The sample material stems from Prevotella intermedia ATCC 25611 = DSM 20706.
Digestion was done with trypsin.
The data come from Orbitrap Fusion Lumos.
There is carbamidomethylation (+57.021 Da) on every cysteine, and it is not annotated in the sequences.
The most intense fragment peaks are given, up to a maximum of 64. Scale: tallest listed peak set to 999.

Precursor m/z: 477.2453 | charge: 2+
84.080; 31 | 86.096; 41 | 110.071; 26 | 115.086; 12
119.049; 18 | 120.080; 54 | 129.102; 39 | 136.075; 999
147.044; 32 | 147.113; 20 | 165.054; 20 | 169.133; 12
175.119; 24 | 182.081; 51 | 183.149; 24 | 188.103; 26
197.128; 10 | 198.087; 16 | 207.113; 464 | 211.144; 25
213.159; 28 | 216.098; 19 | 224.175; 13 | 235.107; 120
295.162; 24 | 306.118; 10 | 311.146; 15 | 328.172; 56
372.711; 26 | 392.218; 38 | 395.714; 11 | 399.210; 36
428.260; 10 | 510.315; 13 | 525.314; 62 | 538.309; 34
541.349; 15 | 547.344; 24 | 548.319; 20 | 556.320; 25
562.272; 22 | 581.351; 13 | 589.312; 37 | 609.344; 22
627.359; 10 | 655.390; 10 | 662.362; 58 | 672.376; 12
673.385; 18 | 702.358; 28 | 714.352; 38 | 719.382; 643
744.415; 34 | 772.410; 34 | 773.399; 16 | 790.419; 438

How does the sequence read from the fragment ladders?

The precursor, m/z 477.2453 with charge state 2+, has neutral mass 952.476 Da.

y series, reading in from the C-terminus, initial value water plus a proton (19.018):
y1 182.081: +163.063 = Y
y2 295.162: +113.081 = L/I
y3 392.218: +97.056 = P
y4 548.319: +156.101 = R
y5 662.362: +114.043 = N
y6 719.382: +57.020 = G
y7 790.419: +71.037 = A
Remainder from the last y ion to MH+: 163.06 = Y

Beginning at a proton (1.007), read the b ions from the N-terminus:
b2 235.107: +234.100 = perhaps A + Y, or F + S, or H + P (order unknown)
b? 562.272: +327.165 = an open gap
b? 772.410: +210.138 = perhaps L/I + P (order unknown)
Last b -> MH+ - H2O (whole peptide): 163.06 = Y

The match is the peptide YAGNRPLY. Its calculated mass is 952.477 Da. Note that the steps do not separate L from I.

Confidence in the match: very strong, 99%
Assignments: Imm-L/I = 86.096, Imm-Y = 136.075, y1 = 182.081, int. PL-CO = 183.149, a2 = 207.113, int. PL = 211.144, b2 = 235.107, y2 = 295.162, int. GNR = 328.172, y3 = 392.218, y7^2 = 395.714, int. AGNR = 399.210, y4 = 548.319, b5 = 562.272, y5 = 662.362, y6-NH3 = 702.358, y6 = 719.382, a7 = 744.415, b7 = 772.410, y7-NH3 = 773.399, y7 = 790.419